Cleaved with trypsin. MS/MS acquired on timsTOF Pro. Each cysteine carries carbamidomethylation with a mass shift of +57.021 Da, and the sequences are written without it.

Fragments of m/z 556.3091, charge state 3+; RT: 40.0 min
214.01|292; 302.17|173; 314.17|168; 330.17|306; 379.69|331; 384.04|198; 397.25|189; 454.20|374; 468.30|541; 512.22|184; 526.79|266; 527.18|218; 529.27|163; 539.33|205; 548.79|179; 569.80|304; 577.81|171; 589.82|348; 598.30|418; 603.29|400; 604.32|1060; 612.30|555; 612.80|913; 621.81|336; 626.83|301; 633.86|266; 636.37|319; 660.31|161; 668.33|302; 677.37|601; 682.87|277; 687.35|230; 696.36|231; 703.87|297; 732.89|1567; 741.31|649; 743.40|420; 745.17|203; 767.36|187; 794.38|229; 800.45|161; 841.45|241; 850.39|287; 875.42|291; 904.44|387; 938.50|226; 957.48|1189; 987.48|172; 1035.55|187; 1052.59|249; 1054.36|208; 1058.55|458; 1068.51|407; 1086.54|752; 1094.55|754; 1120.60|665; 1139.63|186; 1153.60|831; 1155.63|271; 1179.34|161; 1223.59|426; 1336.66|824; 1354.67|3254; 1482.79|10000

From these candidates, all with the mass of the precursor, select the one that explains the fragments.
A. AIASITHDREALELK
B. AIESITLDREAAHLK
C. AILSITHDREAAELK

Pick B, AIESITLDREAAHLK.

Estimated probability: 0.99
Interpreted peaks: 1482.79 y13, 732.89 y13-H2O^2, 677.37 y12^2, 468.30 y4, 626.83 b12-H2O^2, 526.79 y9^2, 633.86 y11^2, 1052.59 y9, 539.33 y5, 397.25 y3, 1035.55 y9-NH3, 314.17 b3